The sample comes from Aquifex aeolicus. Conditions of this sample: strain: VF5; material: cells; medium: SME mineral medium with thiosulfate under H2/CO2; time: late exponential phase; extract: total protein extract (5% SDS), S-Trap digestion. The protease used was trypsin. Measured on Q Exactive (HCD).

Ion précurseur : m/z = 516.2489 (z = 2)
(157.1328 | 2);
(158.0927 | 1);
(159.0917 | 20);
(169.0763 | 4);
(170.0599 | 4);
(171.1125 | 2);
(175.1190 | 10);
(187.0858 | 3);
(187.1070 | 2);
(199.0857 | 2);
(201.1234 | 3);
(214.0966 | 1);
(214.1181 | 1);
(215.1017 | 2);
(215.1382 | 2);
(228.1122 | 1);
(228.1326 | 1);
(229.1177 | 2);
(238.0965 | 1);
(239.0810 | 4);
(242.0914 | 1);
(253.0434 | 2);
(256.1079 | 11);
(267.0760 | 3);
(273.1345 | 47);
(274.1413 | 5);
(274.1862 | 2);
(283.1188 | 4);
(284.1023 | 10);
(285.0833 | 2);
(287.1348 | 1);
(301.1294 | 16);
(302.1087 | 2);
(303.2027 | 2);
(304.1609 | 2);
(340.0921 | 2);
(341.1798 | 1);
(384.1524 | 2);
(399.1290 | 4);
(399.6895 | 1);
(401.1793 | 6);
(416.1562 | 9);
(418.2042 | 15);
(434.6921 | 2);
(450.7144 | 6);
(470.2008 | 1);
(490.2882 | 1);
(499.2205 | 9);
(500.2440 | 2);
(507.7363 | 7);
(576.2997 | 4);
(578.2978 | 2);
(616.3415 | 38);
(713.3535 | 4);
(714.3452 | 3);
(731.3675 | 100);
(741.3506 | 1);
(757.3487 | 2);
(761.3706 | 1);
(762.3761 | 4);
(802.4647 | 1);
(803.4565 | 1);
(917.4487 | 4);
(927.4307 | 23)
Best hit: NWDVVNER (confident, 99%)
Modified residues: none
Elemental formula: C44H66N14O15
Theoretical neutral mass: 1030.4832 Da
Precursor mass error: +0.0 ppm
Explained intensity: 72%
Annotated peaks:
mz,ion
158.0927,y1-NH3+
159.0917,immonium W
175.1190,y1+
187.1070,int DV-CO
214.1181,int VN
215.1017,int DV
273.1345,a2+
283.1188,b2-H2O+
284.1023,b2-NH3+
287.1348,y2-NH3+
301.1294,b2+
304.1609,y2+
399.1290,b3-NH3+
401.1793,y3-NH3+
416.1562,b3+
418.2042,y3+
450.7144,y7-NH3++
500.2440,y4-NH3+
507.7363,prec-NH3++
616.3415,y5+
713.3535,y6-H2O+
714.3452,y6-NH3+
731.3675,y6+
917.4487,y7+